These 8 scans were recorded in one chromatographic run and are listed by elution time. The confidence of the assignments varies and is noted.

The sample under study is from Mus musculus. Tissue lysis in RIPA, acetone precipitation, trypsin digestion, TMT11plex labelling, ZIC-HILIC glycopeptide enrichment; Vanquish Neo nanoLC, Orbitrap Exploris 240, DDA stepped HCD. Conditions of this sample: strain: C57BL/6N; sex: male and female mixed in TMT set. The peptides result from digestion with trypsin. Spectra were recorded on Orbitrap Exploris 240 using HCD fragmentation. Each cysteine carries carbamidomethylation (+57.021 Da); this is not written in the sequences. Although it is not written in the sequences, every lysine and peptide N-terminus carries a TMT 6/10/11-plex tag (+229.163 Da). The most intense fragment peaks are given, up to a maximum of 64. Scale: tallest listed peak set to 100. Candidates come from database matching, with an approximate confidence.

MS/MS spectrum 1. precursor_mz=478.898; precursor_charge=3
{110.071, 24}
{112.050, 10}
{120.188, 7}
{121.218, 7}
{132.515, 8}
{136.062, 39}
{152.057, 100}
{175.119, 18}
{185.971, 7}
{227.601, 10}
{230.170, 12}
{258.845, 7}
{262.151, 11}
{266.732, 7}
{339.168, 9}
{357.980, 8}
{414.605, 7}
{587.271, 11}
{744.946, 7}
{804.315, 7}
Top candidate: not identified

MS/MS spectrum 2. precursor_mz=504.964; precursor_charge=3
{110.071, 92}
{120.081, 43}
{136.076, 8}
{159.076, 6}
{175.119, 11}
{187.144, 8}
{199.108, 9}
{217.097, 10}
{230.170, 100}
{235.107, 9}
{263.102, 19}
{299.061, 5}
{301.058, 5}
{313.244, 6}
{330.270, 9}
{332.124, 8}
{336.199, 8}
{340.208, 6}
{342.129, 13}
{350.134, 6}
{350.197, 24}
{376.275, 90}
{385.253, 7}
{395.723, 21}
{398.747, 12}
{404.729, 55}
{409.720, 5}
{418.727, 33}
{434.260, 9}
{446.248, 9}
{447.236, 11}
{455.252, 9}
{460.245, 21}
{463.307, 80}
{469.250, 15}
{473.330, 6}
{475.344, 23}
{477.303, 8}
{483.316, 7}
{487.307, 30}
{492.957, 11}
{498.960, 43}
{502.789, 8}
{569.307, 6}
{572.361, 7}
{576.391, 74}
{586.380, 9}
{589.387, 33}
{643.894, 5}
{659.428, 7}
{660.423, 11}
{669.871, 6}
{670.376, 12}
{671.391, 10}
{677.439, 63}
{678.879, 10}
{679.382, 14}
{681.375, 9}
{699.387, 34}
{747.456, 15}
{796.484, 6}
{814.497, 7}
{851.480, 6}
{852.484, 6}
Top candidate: unassigned

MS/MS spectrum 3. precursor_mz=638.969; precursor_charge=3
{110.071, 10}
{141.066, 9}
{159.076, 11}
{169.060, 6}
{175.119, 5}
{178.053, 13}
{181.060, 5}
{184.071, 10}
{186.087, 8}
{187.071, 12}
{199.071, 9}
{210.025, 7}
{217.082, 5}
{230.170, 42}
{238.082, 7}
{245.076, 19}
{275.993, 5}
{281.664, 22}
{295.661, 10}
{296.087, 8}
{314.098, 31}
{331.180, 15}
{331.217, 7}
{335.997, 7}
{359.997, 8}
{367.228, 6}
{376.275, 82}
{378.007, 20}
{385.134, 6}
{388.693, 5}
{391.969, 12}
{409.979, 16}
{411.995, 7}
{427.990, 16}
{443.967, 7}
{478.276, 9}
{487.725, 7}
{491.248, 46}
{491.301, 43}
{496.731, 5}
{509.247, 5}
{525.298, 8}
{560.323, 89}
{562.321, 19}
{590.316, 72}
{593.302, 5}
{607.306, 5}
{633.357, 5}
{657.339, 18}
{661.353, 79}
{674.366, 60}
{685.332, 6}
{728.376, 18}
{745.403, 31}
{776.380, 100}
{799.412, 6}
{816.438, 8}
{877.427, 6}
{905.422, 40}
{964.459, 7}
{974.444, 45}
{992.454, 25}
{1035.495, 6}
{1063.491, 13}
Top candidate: unidentified

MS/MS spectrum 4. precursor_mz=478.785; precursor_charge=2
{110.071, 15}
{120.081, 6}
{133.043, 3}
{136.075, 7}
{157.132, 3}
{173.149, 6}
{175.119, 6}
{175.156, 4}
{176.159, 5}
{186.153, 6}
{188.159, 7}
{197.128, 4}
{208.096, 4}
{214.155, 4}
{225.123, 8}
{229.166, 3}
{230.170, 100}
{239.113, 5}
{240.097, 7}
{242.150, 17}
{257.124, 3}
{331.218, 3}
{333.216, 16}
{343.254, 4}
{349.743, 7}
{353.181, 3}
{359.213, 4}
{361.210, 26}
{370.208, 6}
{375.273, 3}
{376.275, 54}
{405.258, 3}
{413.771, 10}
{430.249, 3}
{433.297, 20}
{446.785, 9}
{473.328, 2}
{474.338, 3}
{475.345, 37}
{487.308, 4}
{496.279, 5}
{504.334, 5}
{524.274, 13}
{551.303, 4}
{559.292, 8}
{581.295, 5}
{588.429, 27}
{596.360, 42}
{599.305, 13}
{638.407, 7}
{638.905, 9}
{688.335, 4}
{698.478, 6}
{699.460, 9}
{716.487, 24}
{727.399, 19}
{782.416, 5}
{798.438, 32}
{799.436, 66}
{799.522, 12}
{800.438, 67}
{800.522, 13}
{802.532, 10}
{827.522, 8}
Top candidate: unidentified

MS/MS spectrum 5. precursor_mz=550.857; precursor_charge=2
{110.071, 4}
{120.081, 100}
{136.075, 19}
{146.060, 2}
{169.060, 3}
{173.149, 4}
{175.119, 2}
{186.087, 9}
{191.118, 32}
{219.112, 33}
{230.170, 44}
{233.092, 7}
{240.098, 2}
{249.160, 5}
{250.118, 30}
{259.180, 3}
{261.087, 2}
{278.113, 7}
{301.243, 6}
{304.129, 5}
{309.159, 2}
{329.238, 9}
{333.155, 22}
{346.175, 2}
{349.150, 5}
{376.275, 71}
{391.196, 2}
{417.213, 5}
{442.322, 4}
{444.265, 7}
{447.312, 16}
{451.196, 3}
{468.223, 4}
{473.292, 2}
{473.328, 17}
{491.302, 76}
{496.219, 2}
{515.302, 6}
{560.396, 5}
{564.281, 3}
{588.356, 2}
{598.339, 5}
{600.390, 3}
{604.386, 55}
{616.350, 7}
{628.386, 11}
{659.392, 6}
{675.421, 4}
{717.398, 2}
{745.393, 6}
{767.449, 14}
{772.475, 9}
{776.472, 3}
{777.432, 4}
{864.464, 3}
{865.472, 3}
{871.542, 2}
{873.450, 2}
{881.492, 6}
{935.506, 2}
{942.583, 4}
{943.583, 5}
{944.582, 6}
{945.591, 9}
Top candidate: unassigned

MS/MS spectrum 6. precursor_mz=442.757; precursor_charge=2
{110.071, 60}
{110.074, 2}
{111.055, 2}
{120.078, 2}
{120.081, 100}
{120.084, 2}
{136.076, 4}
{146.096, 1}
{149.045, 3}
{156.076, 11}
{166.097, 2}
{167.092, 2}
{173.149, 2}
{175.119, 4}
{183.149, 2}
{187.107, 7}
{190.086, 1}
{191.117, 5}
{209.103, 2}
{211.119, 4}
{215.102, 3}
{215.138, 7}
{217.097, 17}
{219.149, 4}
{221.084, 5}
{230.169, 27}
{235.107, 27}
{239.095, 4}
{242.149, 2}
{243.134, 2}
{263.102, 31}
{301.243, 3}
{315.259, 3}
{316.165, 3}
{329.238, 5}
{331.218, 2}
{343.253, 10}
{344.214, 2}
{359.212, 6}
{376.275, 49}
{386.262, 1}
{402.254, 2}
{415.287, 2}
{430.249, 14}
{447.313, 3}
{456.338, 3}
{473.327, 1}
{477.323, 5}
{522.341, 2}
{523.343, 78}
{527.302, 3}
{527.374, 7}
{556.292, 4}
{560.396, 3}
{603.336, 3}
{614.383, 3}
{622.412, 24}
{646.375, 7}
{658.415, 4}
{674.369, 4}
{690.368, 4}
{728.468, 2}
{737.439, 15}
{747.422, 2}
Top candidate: unidentified

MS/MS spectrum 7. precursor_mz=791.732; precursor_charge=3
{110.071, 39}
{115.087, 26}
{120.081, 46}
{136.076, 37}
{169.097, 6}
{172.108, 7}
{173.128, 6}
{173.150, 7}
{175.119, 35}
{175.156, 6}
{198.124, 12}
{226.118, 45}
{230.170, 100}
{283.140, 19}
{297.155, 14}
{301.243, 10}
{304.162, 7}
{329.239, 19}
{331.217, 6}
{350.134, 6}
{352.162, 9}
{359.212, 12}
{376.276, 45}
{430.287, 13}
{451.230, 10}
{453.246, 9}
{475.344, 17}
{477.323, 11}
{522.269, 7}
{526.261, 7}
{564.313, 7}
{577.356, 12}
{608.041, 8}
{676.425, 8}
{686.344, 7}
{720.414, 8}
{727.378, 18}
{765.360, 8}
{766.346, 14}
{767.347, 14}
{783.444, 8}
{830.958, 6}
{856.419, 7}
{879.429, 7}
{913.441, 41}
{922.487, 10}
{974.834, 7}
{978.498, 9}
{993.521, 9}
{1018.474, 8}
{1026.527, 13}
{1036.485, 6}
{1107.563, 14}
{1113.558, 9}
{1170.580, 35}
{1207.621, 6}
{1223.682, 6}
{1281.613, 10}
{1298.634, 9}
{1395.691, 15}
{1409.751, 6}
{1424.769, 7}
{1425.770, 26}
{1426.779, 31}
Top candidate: unidentified

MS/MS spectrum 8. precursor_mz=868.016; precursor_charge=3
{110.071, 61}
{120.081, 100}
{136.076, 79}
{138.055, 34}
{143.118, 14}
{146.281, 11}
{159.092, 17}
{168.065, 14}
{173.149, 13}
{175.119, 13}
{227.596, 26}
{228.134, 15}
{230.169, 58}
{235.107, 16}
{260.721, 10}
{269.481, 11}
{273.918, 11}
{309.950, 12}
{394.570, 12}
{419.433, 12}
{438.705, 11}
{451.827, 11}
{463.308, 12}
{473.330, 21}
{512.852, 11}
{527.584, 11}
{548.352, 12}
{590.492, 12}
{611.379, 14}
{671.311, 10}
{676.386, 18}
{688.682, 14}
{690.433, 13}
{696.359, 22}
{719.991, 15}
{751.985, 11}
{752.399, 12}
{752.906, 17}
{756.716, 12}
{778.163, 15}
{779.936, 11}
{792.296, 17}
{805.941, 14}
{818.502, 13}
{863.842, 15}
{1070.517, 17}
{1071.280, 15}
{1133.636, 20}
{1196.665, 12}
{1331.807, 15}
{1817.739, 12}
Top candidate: no reliable match